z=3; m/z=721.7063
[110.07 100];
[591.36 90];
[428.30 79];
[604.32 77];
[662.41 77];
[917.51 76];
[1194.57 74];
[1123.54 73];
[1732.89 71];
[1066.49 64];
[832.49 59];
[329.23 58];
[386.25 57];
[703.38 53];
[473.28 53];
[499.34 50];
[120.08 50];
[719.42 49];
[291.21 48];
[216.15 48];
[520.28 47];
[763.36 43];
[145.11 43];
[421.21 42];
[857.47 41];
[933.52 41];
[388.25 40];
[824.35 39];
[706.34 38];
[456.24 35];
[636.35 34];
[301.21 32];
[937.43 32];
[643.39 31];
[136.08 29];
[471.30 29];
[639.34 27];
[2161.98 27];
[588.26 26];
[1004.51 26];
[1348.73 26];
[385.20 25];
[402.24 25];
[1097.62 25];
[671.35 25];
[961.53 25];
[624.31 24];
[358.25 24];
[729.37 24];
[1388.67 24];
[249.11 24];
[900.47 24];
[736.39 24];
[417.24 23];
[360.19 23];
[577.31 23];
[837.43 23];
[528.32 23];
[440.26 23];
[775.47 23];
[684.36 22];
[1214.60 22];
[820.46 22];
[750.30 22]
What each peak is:
473.28,y4
636.35,y5
820.46,y7
917.51,y8
1123.54,y10
1194.57,y11
1388.67,y13
216.15,b1
329.23,b2
428.30,b3
591.36,b4
662.41,b5
775.47,b6
832.49,b7
1097.62,b10
110.07,H immonium
136.08,Y immonium
Proposed peptide: (+144.10)-AIVYALGHAGC(+45.99)PAIYLANR (near certain)
Modifications: an iTRAQ 4-plex tag on the N-terminus and methylthio (MMTS) blocking on C11 | Elemental formula: C95[13C]3H155N26[15N]O24S2 | Precursor mass error: -12.9 ppm | Bond coverage: 14 of 18 | Source protein: Shikimate dehydrogenase (NADP(+)) (aroE, A0A179BIJ6) | Protein positions: 151-169 | Species: Acidithiobacillus ferrooxidans | Observed mass: 2162.097 Da | Order taken from the database: A13-I14, L16-R19

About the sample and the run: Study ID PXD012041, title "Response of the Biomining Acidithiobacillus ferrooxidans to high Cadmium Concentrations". The biological material was derived from Acidithiobacillus ferrooxidans ATCC 53993. The study asks how the biomining acidophile Acidithiobacillus ferrooxidans ATCC 53993 copes with high cadmium concentrations. Cells grown without cadmium, cells adapted to 100 mM CdSO4 and cells given a 60 min shock in 75 mM CdSO4 were compared by iTRAQ 4-plex quantitative proteomics. The three labelled samples were pooled into one mix, which was injected three times as technical replicates. Experimental condition: strain: ATCC 53993; material: cells; itraq mix: control (114), adapted to 100 mM CdSO4 (115), 60 min shock in 75 mM CdSO4 (116). Protein cleavage by trypsin. Instrument: TripleTOF 5600.